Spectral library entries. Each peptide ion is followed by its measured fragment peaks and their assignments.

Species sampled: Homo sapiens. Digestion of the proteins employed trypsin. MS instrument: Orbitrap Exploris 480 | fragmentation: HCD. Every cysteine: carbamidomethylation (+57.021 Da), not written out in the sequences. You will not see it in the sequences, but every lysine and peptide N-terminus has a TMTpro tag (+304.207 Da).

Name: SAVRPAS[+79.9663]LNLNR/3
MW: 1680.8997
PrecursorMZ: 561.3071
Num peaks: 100
110.071 261
112.087 99 imm R-17
115.087 70
116.071 25
120.069 23
120.081 26
157.109 22 y(1)-18
158.092 52 y(1)-17
175.119 270 y(1)
228.135 30
230.171 45
232.177 29
239.151 27
255.109 44
257.669 61
272.136 63 y(2)-17
305.215 98 intact tag
322.188 33
323.226 29
345.733 53
347.558 45
359.730 181 b(4)^2+
385.748 22
388.288 45
392.247 53 b(1)
402.247 35 y(3)
429.778 47
433.273 41
433.746 29 y(8)-98^2+
443.776 42 b(6)^2+
445.273 22 b(2)-18
451.321 125
459.246 34
463.284 199 b(2)
478.286 112 b(7)-98^2+
499.263 39 y(4)-17
503.283 35
507.310 36
512.287 23
516.287 62 y(4)
520.832 36
522.646 74
528.316 36
528.649 999 precursor-98^3+
534.652 494
534.827 56 b(8)-98^2+
548.375 23
557.317 23
563.338 22
564.404 23
577.854 37
578.348 105
579.381 32
591.850 177 b(9)-98^2+
596.307 33
596.850 23 y(11)-98^2+
600.857 50
611.849 35
629.372 99 y(5)
634.394 50
648.394 32 b(10)-98^2+
677.884 30
692.385 32
696.890 36
698.394 115 y(6)-98
701.426 92 b(4)-17
703.389 65
705.403 115
705.904 132
711.901 229
712.401 428
713.907 304
714.409 365
714.910 498
720.904 49
721.405 154
722.914 108
723.916 167
726.397 34
727.397 58
728.907 38
735.906 22
736.910 25
769.432 95 y(7)-98
779.427 25
811.428 26
848.475 24
849.458 52
866.378 25
866.485 555 y(8)-98
884.494 103
913.505 26
1005.561 62
1022.559 28
1023.569 29
1027.569 26
1104.631 34
1175.675 21
1254.697 24
1268.692 22
Confidence in the match: 99%

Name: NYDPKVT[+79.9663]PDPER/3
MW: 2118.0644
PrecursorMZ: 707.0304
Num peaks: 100
110.071 104
112.087 26 imm R-17
116.071 12
158.093 15 y(1)-17
175.119 258 y(1)
199.108 16 int. PE-28
227.103 33 int. PE
230.170 77
232.177 18
233.180 34
249.098 12
253.093 21
305.215 52 intact tag
314.146 13
323.226 12
341.182 13
382.135 13
383.204 48 y(3)-18
384.187 72 y(3)-17
388.288 30
401.214 999 y(3)
419.258 65 b(1)
451.319 23
461.305 22
499.215 15 y(4)-17
530.362 25 int. PK
554.327 22 a(2)
579.964 15
580.299 18
582.321 33 b(2)
595.283 12 y(5)-18
613.294 204 y(5)
613.855 63 b(5)^2+
629.430 19 int. PKV
649.392 22
654.382 13 b(6)-18^2+
662.881 186 y(9)-98^2+
663.384 209 b(6)^2+
668.695 13
671.887 56
674.370 81 precursor-98^3+
674.705 120 precursor-98^3+ isotope
678.878 14
680.320 13 b(3)-17
680.376 16
680.707 51
691.914 14
696.333 55 y(6)-98
697.347 490 b(3)
702.342 16
704.908 88 b(7)-98^2+
710.356 12
712.379 12
712.467 90
713.918 19
743.400 14
769.427 12
795.401 23 y(7)-98
802.437 13
810.948 72 b(9)-98^2+
811.447 87 b(9)-98^2+ isotope
819.954 36
922.474 19
923.986 13
924.552 102
924.984 17
930.485 15
930.986 49
931.484 94
933.493 66
939.996 18
942.557 28
942.999 19
1071.587 14
1150.629 14
1163.622 27
1164.620 60
1167.632 44
1168.636 52
1169.638 62
1170.639 67
1182.625 14
1183.632 16
1187.639 11
1247.664 12
1248.680 30
1251.681 12
1252.688 20
1253.699 21
1254.697 23
1324.766 17 y(9)-98
1325.754 18
1460.752 22
1461.754 25
1463.762 15
1464.767 17
1465.762 19
1466.771 25
1700.825 23 y(11)
1710.854 18
Confidence in the match: 99%

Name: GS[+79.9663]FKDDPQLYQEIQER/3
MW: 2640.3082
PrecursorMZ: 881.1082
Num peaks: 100
110.071 71
112.087 22 imm R-17
115.087 26
136.076 33 imm Y
144.855 18
144.966 30
155.082 17
158.092 25 y(1)-17
159.091 24
175.119 138 y(1)
179.170 26
226.119 58
230.170 62
232.177 41
233.180 85
240.098 22
241.082 27
258.109 30
304.162 22 y(2)
305.214 71 intact tag
339.202 26 int. PQL
362.236 46 b(1)
388.288 32
421.172 17 int. YQE
431.257 75 b(2)-98
432.220 39 y(3)
451.320 118
522.357 32
545.304 90 y(4)
550.330 19
563.330 47 b(5)-98^2+
565.368 22
572.337 28
578.325 18 b(3)-98
580.361 25
606.380 32
612.321 19 b(5)^2+
612.820 25 b(5)^2+ isotope
619.373 25
620.845 209 b(6)-98^2+
621.346 227 b(6)-98^2+ isotope
629.850 122
636.400 36
669.831 86 b(6)^2+
674.349 38 y(5)
694.406 93
733.402 29 b(8)-98^2+
733.905 43 b(8)-98^2+ isotope
742.905 18
759.375 21
776.451 18
782.890 22
790.448 32
792.461 31
795.455 18
802.405 54 y(6)
803.396 37
843.114 29
848.786 112
854.789 80
872.465 19
965.465 83 y(7)
983.525 22
984.532 22
1009.515 20
1057.551 23
1062.526 30
1078.553 58 y(8)
1079.552 125
1080.547 170
1085.561 36
1086.564 47
1097.557 33
1098.554 43
1099.558 50
1108.547 33
1121.069 23
1157.089 19
1178.094 18
1183.596 43
1186.611 25
1190.587 18
1192.109 95
1192.607 259
1201.111 28
1201.610 69
1203.641 28
1204.118 21
1204.626 52
1206.612 30 y(9)
1285.651 27 y(10)-18
1286.649 71 y(10)-17
1303.664 589 y(10)
1304.667 999
1401.678 19
1402.688 22
1418.690 58 y(11)
1419.693 112
1534.721 33
2223.061 18
Confidence in the match: 99%

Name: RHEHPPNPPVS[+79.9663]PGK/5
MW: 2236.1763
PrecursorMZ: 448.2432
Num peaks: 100
110.071 113 imm H
124.076 37
139.087 32
167.082 66
167.118 26 int. PP-28
184.108 30 int. PN-28
195.077 27
195.113 27 int. PP
212.103 81 int. PN
212.139 15
216.634 16
230.170 36
231.162 20 b(1)^2+
233.181 20
238.155 78
256.630 15
264.135 19
266.150 49
279.499 79
281.161 41
288.831 48 b(4)^3+
299.690 23 b(2)^2+
303.201 79 y(3)^2+
305.215 86 intact tag
306.919 23
309.156 163 int. PPN
313.669 14
321.182 42 b(5)^3+
322.182 96
335.209 91
337.712 36 y(4)-98^2+
342.217 19
344.201 63
350.217 26
363.203 75
364.212 199 b(3)^2+
370.708 231
376.540 60
377.462 123
377.713 84
382.215 150
385.873 23
388.289 48
389.181 16
391.547 773 b(7)^3+
397.470 44
397.718 27
401.725 467
401.976 386
406.209 73 int. PPNP
408.891 17
409.231 16
410.231 30
410.749 23
414.567 26
418.744 365
423.898 145 b(8)^3+
425.918 17
426.775 22
432.264 122
432.742 999 b(4)^2+
435.773 42 y(6)-98^2+
451.320 294 y(1)
461.311 17 b(1)
481.269 88 b(5)^2+
484.299 200 y(7)-98^2+
507.249 16
507.338 34
508.342 861 y(2)
518.324 16
529.796 15 b(6)^2+
538.306 30
546.305 15
557.275 16
564.305 44
572.819 90
578.305 62 b(7)-17^2+
586.315 39
586.816 930 b(7)^2+
605.395 26 y(3)
643.358 25
672.401 24
674.416 22 y(4)-98
675.346 17
676.346 18
681.364 19
684.401 32
702.413 29
703.340 16
704.340 40
708.354 24
710.374 19
710.387 19 b(3)-17
727.418 43 b(3)
773.484 32 y(5)-98
807.461 21
864.476 72 b(4)
870.537 32 y(6)-98
1012.489 15
1017.503 18
Confidence in the match: 99%